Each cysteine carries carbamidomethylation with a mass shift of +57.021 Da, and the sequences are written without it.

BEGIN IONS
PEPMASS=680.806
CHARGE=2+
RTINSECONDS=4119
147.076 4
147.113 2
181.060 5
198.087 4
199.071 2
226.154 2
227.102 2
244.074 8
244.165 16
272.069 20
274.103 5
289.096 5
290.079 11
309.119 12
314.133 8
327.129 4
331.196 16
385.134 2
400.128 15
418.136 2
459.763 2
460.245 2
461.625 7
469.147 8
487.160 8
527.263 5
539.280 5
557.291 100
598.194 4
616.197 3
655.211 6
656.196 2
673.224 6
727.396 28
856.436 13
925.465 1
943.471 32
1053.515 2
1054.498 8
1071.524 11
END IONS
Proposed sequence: ECQSEGIPESPK
Assignment confidence: 99%
PTMs: only the fixed ones
Molecular formula: C55H89N15O23S
Bond coverage: 8 of 11
Source protein: Integrin beta-1 (ITGB1, P05556)
Residues: 465-476
Peak labels:
* 147.11 = y1
* 226.15 = y2-H2O
* 227.10 = internal-PE
* 244.17 = y2
* 272.07 = b2-H2O
* 274.10 = internal-SEG
* 289.10 = internal-CQ
* 290.08 = b2
* 314.13 = internal-PES
* 331.20 = y3
* 400.13 = b3-H2O
* 418.14 = b3
* 487.16 = b4-H2O
* 527.26 = y10-H2O++
* 539.28 = y5-H2O
* 557.29 = y5
* 616.20 = b5-H2O
* 673.22 = b6-H2O
* 727.40 = y7
* 856.44 = y8
* 925.47 = y9-H2O
* 943.47 = y9
* 1053.52 = y10-H2O
* 1054.50 = y10-NH3
* 1071.52 = y10

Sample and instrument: Organism: Homo sapiens. Sample details: strain: U2OS; material: whole cell lysate; method: SILAC (light vs heavy arginine), Q Exactive Top10 DDA. Fragmentation = HCD.